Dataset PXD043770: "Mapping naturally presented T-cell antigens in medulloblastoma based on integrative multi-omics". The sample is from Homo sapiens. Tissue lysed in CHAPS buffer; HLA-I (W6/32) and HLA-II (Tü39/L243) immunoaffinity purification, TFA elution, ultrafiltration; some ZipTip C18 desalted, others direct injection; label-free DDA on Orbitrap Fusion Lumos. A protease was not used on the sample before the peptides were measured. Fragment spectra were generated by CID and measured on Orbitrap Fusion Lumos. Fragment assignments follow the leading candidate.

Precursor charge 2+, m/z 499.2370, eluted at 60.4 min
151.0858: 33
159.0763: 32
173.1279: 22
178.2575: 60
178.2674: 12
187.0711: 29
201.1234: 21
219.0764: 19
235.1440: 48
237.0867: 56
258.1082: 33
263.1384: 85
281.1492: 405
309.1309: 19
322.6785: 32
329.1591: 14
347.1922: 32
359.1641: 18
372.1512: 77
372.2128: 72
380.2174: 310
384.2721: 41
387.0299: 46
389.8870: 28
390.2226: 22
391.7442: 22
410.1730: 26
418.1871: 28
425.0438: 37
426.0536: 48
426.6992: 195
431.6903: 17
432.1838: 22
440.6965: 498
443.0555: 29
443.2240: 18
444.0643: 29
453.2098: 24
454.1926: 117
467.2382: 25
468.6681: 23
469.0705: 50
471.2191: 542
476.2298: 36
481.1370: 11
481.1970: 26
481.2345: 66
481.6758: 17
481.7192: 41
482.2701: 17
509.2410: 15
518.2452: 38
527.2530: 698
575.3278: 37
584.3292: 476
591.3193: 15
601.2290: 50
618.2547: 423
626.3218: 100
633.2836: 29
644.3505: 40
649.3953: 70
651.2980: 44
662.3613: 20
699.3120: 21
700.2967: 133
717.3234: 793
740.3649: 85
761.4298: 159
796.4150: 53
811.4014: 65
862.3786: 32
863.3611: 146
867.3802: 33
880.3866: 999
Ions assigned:
281.1492,y2 +YV
380.2174,y3 +V
527.2530,y4 +M(ox)
626.3218,y5 +V
740.3649,y6 +N
811.4014,y7 +A
187.0711,b2 +DA
258.1082,b3 +A
372.1512,b4 +N
471.2191,b5 +V
618.2547,b6 +M(ox)
717.3234,b7 +V
880.3866,b8 +Y
263.1384,y2-H2O
509.2410,y4-H2O
453.2098,b5-H2O
454.1926,b5-NH3
601.2290,b6-NH3
699.3120,b7-H2O
700.2967,b7-NH3
862.3786,b8-H2O
863.3611,b8-NH3
159.0763,a2
443.2240,a5
467.2382,p-CH4SO++
410.1730,int. M(ox)VY
ID: DAANVM(ox)VYV, 0.99
Modified residues: oxidation on M6 | Molecular formula: C43H68N10O15S | Matched intensity: 65% | Bonds covered: 7 of 8 | Protein: Lysine-specific demethylase 3A (KDM3A, Q9Y4C1) | Taxon: Homo sapiens | Stretches of unproven order: D1-A2